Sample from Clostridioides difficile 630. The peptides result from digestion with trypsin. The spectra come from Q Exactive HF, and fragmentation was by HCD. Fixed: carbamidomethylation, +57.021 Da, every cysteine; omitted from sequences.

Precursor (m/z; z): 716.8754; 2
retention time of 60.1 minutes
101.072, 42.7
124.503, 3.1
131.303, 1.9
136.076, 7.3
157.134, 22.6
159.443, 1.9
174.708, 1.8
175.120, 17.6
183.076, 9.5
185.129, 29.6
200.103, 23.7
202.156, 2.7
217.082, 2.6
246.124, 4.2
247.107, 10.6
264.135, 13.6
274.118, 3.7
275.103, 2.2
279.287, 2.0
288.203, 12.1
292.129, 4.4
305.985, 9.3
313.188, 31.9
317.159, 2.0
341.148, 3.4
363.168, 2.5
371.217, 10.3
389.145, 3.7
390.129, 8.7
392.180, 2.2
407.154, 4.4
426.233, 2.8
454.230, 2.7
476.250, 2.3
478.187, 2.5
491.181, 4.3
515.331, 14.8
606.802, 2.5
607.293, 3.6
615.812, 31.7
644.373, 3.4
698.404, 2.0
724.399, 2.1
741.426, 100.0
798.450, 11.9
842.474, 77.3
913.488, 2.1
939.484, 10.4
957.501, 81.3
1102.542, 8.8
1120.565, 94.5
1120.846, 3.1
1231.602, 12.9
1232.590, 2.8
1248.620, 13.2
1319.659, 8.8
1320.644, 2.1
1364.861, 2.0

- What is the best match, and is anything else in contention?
  IAQYDTPENILR 99%

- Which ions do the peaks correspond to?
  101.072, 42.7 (imm. Q)
124.503, 3.1 (unassigned)
131.303, 1.9 (unassigned)
136.076, 7.3 (imm. Y)
157.134, 22.6 (a2)
159.443, 1.9 (unassigned)
174.708, 1.8 (unassigned)
175.120, 17.6 (y1)
183.076, 9.5 (unassigned)
185.129, 29.6 (b2)
200.103, 23.7 (internal AQ)
202.156, 2.7 (unassigned)
217.082, 2.6 (internal DT)
246.124, 4.2 (unassigned)
247.107, 10.6 (unassigned)
264.135, 13.6 (internal QY-28)
274.118, 3.7 (unassigned)
275.103, 2.2 (unassigned)
279.287, 2.0 (unassigned)
288.203, 12.1 (y2)
292.129, 4.4 (internal QY)
305.985, 9.3 (unassigned)
313.188, 31.9 (b3)
317.159, 2.0 (unassigned)
341.148, 3.4 (internal PEN)
363.168, 2.5 (internal AQY)
371.217, 10.3 (y6^2)
389.145, 3.7 (unassigned)
390.129, 8.7 (unassigned)
392.180, 2.2 (unassigned)
407.154, 4.4 (internal QYD)
426.233, 2.8 (unassigned)
454.230, 2.7 (internal PENI)
476.250, 2.3 (b4)
478.187, 2.5 (unassigned)
491.181, 4.3 (unassigned)
515.331, 14.8 (y4)
606.802, 2.5 (unassigned)
607.293, 3.6 (unassigned)
615.812, 31.7 (y10-18^2)
644.373, 3.4 (y5)
698.404, 2.0 (unassigned)
724.399, 2.1 (y6-17)
741.426, 100.0 (y6)
798.450, 11.9 (unassigned)
842.474, 77.3 (y7)
913.488, 2.1 (unassigned)
939.484, 10.4 (y8-18)
957.501, 81.3 (y8)
1102.542, 8.8 (unassigned)
1120.565, 94.5 (y9)
1120.846, 3.1 (unassigned)
1231.602, 12.9 (y10-17)
1232.590, 2.8 (unassigned)
1248.620, 13.2 (y10)
1319.659, 8.8 (y11)
1320.644, 2.1 (unassigned)
1364.861, 2.0 (unassigned)

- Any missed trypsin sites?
  None.

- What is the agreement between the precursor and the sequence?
  Calc. m/z 716.8752, error +0.3 ppm.